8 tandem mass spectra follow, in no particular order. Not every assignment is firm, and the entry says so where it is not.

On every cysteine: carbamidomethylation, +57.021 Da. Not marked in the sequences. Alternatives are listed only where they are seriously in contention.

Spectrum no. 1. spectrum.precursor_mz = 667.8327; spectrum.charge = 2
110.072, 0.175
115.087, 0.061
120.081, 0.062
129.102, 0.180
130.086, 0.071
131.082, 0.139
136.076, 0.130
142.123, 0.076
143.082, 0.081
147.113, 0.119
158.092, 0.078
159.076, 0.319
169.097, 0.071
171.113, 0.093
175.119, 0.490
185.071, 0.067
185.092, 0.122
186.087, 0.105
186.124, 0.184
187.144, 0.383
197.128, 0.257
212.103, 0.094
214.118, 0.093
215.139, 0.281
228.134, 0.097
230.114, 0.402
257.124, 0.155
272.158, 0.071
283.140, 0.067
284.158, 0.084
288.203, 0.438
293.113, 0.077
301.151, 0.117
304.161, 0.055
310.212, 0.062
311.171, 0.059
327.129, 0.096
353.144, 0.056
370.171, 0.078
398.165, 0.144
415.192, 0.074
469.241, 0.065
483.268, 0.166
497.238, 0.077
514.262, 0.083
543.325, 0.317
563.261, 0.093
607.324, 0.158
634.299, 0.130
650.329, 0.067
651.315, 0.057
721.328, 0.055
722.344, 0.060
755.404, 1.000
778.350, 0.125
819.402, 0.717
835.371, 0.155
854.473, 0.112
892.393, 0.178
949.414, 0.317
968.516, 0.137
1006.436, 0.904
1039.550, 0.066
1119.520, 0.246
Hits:
#1 SAAANVPDAM[Oxidation]TLR at M+2 (95%)
Chemical formula: C54H93N17O20S
Assigned peaks:
175.119 y1
288.203 y2
607.324 y5
722.344 y6
819.402 y7
159.076 b2
230.114 b3
301.151 b4
415.192 b5
514.262 b6
158.092 y1-NH3
543.325 y5-CH4SO
755.404 y7-CH4SO
854.473 y8-CH4SO
968.516 y9-CH4SO
1039.550 y10-CH4SO
212.103 b3-H2O
283.140 b4-H2O
398.165 b5-NH3
497.238 b6-NH3
131.082 a2
214.118 int. AAA
257.124 int. AAN
311.171 int. NVP
Further peaks fit a co-eluting peptide: LTLGGGGGSACVER, 2+, precursor 667.33. Ions: b2 215.139, y2 304.161, y4 563.261, y5 634.299, y6 721.328, y7 778.350, y8 835.371, y9 892.393, y10 949.414, y11 1006.436, y12 1119.520

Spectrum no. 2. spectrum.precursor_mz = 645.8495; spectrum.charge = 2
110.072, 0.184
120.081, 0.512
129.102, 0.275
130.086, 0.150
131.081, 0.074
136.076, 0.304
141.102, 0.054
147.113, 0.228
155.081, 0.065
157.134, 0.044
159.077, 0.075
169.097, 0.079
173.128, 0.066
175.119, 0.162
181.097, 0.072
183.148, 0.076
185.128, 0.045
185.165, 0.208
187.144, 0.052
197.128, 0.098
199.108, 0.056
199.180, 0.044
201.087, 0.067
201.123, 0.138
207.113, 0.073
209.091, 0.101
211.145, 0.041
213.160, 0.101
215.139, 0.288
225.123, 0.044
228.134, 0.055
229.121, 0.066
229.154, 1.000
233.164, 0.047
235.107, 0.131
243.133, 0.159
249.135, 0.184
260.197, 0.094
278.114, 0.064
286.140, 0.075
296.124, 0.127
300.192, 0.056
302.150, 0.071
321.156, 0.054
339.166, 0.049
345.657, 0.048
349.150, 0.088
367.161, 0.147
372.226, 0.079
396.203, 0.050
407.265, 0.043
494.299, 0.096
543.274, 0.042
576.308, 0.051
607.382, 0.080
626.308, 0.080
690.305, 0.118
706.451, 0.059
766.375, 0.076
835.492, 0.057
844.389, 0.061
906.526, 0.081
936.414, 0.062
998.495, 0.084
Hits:
#1 EPSAAEVISFLK (99%)
Chemical formula: C59H95N13O19
Assigned peaks:
147.113 y1
260.197 y2
407.265 y3
494.299 y4
607.382 y5
706.451 y6
835.492 y7
906.526 y8
129.102 y1-H2O
130.086 y1-NH3
209.091 b2-H2O
296.124 b3-H2O
367.161 b4-H2O
199.108 a2
286.140 a3
300.192 int. VIS
120.081 Imm-F

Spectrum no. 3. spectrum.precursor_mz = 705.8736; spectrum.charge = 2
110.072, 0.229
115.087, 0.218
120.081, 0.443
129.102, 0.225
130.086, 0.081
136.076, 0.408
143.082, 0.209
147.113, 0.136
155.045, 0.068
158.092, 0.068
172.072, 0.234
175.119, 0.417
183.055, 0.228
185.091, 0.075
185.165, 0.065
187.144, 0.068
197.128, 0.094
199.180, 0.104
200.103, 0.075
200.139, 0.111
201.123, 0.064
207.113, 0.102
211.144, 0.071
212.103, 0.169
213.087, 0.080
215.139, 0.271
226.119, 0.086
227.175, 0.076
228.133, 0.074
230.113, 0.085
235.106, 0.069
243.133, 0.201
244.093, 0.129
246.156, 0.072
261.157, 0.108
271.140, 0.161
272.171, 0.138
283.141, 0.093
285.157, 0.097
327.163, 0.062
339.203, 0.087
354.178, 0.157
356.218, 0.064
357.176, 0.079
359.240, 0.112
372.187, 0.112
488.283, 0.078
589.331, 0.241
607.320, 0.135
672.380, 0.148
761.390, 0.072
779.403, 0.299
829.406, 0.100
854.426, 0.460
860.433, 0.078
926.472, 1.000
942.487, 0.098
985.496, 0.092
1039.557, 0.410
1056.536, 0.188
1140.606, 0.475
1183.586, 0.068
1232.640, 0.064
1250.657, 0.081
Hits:
#1 AAQTLFW[Trp->Kynurenin]TELAR (90%)
Chemical formula: C64H99N17O19
Assigned peaks:
175.119 y1
246.156 y2
359.240 y3
488.283 y4
589.331 y5
779.403 y6
926.472 y7
1039.557 y8
1140.606 y9
143.082 b2
271.140 b3
372.187 b4
158.092 y1-NH3
761.390 y6-H2O
1250.657 y10-H2O
354.178 b4-H2O
115.087 a2
187.144 int. TL-CO
197.128 int. TL-H2O
200.103 int. AQ
212.103 int. QT-H2O
215.139 int. TL
230.113 int. QT
243.133 int. EL
120.081 Imm-F

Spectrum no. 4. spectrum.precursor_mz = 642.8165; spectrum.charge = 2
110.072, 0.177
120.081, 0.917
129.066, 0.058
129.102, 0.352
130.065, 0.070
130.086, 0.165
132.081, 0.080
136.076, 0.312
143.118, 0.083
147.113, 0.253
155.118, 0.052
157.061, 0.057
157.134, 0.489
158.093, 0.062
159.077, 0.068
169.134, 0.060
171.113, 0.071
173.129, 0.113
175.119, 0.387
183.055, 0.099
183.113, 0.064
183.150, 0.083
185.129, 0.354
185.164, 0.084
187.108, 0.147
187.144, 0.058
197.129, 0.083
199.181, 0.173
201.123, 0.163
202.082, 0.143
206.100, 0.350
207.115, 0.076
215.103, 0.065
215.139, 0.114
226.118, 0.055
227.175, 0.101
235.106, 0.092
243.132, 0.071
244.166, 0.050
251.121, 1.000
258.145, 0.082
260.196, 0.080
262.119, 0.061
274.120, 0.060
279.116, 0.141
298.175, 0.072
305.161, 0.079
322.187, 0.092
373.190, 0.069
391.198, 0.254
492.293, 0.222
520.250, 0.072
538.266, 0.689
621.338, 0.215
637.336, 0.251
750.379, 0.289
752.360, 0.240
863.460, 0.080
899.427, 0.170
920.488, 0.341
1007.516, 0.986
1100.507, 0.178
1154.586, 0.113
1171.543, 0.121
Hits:
#1 IASNFDVFD[Dehydrated]FK (85%)
#2 something unlisted (15%)
Chemical formula: C62H85N13O17
Assigned peaks:
147.113 y1
391.198 y3
538.266 y4
637.336 y5
752.360 y6
899.427 y7
1100.507 y9
1171.543 y10
185.129 b2
129.102 y1-H2O
130.086 y1-NH3
373.190 y3-H2O
157.134 a2
244.166 a3
120.081 Imm-F

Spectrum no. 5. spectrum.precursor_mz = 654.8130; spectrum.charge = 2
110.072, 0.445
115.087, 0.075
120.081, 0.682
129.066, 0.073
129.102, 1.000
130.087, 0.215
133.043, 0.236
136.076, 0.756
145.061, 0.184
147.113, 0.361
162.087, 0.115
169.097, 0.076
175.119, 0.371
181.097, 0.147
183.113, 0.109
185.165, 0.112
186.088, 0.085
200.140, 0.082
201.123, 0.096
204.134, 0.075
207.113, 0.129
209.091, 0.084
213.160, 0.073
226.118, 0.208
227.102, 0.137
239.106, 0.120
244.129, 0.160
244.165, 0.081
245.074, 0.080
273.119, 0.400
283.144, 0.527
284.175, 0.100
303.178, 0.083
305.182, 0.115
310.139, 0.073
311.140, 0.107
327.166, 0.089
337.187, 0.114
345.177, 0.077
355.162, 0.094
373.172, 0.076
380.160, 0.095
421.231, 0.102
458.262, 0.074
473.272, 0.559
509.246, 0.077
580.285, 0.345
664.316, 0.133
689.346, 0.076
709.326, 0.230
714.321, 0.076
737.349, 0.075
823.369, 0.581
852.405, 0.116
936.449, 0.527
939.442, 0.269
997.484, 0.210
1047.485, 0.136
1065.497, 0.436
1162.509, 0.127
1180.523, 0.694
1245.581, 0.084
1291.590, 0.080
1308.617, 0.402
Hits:
#1 FYSFVNEHHK at M+1 (75%)
#2 something unlisted (25%)
Assigned peaks:
147.113 y1
284.175 y2
421.231 y3
664.316 y5
997.484 y8
311.140 b2
129.102 y1-H2O
130.087 y1-NH3
380.160 b3-H2O
283.144 a2
110.072 Imm-H
120.081 Imm-F
136.076 Imm-Y

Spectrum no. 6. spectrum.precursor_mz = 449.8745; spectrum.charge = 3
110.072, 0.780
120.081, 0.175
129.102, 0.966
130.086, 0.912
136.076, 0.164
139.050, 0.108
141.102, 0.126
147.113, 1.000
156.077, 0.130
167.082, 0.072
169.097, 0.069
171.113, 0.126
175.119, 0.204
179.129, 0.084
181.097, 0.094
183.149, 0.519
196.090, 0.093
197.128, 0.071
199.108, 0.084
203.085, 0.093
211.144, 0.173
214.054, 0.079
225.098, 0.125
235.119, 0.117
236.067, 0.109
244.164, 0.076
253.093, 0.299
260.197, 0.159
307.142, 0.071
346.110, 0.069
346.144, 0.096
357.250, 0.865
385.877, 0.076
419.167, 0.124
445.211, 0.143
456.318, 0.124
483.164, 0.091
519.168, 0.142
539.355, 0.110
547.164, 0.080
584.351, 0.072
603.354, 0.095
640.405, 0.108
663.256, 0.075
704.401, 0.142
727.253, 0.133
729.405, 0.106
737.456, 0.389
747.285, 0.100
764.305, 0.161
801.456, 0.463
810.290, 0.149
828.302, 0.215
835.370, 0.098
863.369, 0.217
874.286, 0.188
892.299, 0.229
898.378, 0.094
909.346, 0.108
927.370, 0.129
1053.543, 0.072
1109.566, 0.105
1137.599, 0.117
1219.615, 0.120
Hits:
#1 M[Dioxidation]MDHPTM[Oxidation]VPIK (50%)
#2 MM[Dioxidation]DHPTM[Oxidation]VPIK (40%)
Positional isomers that this scan does not fully resolve.
Assigned peaks for the leading candidate:
147.113 y1
260.197 y2
357.250 y3
179.129 y3^2
456.318 y4
603.354 y5
704.401 y6
801.456 y7
1053.543 y9
547.164 b4
892.299 b7
129.102 y1-H2O
130.086 y1-NH3
539.355 y5-CH4SO
640.405 y6-CH4SO
737.456 y7-CH4SO
727.253 b6-H2O
828.302 b7-CH4SO
874.286 b7-H2O
927.370 b8-CH4SO
519.168 a4
171.113 int. PT-CO
181.097 int. PT-H2O
183.149 int. PI-CO
197.128 int. VP
199.108 int. PT
211.144 int. PI
225.098 int. DH-CO
235.119 int. HP
253.093 int. DH
346.144 int. PTM[Oxidation]
445.211 int. PTM[Oxidation]V
110.072 Imm-H

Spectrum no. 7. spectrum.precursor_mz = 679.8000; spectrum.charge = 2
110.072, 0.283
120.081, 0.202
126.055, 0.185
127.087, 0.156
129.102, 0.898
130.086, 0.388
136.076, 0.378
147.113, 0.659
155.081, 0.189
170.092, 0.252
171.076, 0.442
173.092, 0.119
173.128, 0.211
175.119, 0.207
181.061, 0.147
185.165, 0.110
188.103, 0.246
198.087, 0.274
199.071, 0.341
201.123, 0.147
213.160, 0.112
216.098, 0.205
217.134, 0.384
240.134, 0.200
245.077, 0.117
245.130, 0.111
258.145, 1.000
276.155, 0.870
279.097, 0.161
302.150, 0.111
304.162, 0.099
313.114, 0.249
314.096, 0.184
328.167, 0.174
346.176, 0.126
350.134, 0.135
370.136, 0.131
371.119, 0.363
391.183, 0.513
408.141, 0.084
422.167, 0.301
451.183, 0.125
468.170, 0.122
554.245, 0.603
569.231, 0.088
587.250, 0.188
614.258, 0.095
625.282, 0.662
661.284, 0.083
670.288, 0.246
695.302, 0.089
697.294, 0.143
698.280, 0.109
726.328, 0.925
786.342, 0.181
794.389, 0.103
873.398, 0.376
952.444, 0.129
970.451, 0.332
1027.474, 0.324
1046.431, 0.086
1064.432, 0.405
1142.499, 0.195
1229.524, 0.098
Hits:
#1 QSDGPFTAYDEK at M+1 (99%)
Chemical formula: C59H84N14O23
Source protein: Phosphodiesterase (LOC118272049, A0A9R0ET19)
Location: 330-341
Protein's organism: Spodoptera frugiperda
Assigned peaks:
147.113 y1
276.155 y2
391.183 y3
554.245 y4
625.282 y5
726.328 y6
873.398 y7
970.451 y8
1027.474 y9
1142.499 y10
1229.524 y11
216.098 b2
129.102 y1-H2O
130.086 y1-NH3
258.145 y2-H2O
952.444 y8-H2O
198.087 b2-H2O
199.071 b2-NH3
313.114 b3-H2O
314.096 b3-NH3
370.136 b4-H2O
371.119 b4-NH3
468.170 b5-NH3
614.258 b6-H2O
786.342 b8-H2O
1064.432 b10-H2O
188.103 a2
670.288 precursor-H2O^2
127.087 int. GP-CO
155.081 int. GP
173.092 int. TA
217.134 int. PF-CO
245.077 int. DE
245.130 int. PF
279.097 int. YD
302.150 int. GPF
328.167 int. PFT-H2O
346.176 int. PFT
350.134 int. AYD
408.141 int. YDE
451.183 int. TAYD
695.302 int. PFTAYD
120.081 Imm-F
136.076 Imm-Y

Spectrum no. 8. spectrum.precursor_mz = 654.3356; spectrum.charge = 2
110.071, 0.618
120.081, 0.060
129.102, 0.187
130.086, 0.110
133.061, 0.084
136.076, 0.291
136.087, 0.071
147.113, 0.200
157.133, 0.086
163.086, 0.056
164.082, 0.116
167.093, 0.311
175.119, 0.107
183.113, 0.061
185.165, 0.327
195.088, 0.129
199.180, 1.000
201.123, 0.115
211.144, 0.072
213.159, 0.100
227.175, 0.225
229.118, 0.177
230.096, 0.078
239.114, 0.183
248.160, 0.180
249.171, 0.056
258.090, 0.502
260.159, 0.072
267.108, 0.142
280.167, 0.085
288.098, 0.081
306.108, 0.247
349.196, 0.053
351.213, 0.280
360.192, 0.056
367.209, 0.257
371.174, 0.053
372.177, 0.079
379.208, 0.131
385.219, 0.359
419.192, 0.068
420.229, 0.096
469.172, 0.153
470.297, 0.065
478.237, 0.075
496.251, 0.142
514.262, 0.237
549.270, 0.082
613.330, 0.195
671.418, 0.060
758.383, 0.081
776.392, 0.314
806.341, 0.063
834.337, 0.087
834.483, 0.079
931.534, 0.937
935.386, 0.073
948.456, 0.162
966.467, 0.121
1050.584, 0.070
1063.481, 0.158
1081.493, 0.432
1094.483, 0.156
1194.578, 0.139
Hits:
#1 ILDW[Trp->Kynurenin]YVEHTK (90%)
Chemical formula: C61H90N14O18
Assigned peaks:
147.113 y1
248.160 y2
385.219 y3
514.262 y4
613.330 y5
776.392 y6
966.467 y7
1081.493 y8
1194.578 y9
227.175 b2
129.102 y1-H2O
130.086 y1-NH3
367.209 y3-H2O
496.251 y4-H2O
758.383 y6-H2O
948.456 y7-H2O
1063.481 y8-H2O
199.180 a2
201.123 int. LD-CO
229.118 int. LD
239.114 int. HT
267.108 int. EH
306.108 int. DW[Trp->Kynurenin]
419.192 int. LDW[Trp->Kynurenin]
469.172 int. DW[Trp->Kynurenin]Y
110.071 Imm-H
136.076 Imm-Y

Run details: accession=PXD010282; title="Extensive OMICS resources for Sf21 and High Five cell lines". Organisms in this study: Spodoptera frugiperda and Trichoplusia ni. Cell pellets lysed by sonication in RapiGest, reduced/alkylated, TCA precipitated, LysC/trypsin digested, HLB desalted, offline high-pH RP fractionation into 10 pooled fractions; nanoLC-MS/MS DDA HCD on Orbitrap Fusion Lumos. Proteins were cut into peptides with trypsin. Where isotope peaks gave a fragment's charge, it was converted to its singly charged m/z.